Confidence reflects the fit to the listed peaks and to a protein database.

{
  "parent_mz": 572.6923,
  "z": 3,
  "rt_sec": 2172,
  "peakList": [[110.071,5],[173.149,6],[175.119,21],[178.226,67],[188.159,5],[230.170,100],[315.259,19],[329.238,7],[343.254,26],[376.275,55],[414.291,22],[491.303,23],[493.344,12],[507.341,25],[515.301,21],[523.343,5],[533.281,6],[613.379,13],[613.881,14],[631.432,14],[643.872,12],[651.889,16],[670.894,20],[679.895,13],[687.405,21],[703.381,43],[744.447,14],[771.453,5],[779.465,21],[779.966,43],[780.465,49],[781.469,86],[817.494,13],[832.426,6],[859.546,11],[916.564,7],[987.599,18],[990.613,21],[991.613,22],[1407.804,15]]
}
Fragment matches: 230.170 (cleaved tag) | 376.275 (y1) | 703.381 (y4) | 343.254 (b1) | 507.341 (b5++) | 491.303 (y2) | 414.291 (b2) | 687.405 (y8++) | 670.894 (b8++) | 315.259 (a1) | 651.889 (y7++) | 613.881 (b7++ 13C) | 613.379 (b7++) | 832.426 (y5)
Candidate: [TMT6plex]-LAIK[TMT6plex]EPDDK[TMT6plex], very likely
Mods: a TMT 6/10/11-plex tag on the N-terminus, a TMT 6/10/11-plex tag on K4 and a TMT 6/10/11-plex tag on K9
Calculated monoisotopic mass: 1715.0438 Da
Cleavages seen: 6 of 8
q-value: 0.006
Protein: ATP-dependent 6-phosphofructokinase, platelet type (Pfkp, P47860)
Protein positions: 397-405
Observed mass: 1715.055 Da

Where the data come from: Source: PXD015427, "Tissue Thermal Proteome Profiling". Species sampled: Rattus norvegicus. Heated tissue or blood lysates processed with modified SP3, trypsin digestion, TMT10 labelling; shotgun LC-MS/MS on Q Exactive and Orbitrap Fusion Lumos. The proteins underwent trypsin digestion. Fragmentation used: HCD.